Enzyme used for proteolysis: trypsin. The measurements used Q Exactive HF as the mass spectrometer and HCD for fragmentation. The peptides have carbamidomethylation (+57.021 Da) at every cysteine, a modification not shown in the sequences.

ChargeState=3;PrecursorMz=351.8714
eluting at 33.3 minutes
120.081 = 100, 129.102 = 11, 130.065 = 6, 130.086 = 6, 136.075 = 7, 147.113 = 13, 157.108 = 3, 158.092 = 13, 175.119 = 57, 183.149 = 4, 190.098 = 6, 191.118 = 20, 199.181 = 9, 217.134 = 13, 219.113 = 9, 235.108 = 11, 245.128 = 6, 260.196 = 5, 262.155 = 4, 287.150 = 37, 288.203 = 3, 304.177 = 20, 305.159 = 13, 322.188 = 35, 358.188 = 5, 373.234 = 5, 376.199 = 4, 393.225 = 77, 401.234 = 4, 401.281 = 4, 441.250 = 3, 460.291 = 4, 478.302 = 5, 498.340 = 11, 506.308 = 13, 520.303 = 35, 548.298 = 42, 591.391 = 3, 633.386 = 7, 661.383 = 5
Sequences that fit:
1) FRPFLAFR, 99%
Modified residues: none
Molecular formula: C53H76N14O9
Calculated monoisotopic mass: 1052.5920 Da
Precursor mass error: +0.4 ppm
Matched intensity: 81%
Order taken from the database: F1-R2
Annotation:
m/z 120.081: imm F
m/z 393.225: y3
m/z 175.119: y1
m/z 548.298: b4
m/z 287.150: b2-NH3
m/z 520.303: a4
m/z 322.188: y2
m/z 304.177: b2
m/z 191.118: AF-CO internal
m/z 506.308: y4
m/z 158.092: y1-NH3
m/z 217.134: PF-CO internal
m/z 305.159: y2-NH3
m/z 219.113: AF internal
m/z 633.386: a5
m/z 245.128: PF internal
m/z 373.234: a3
m/z 661.383: b5
m/z 401.234: b3
m/z 376.199: y3-NH3
m/z 157.108: y1-H2O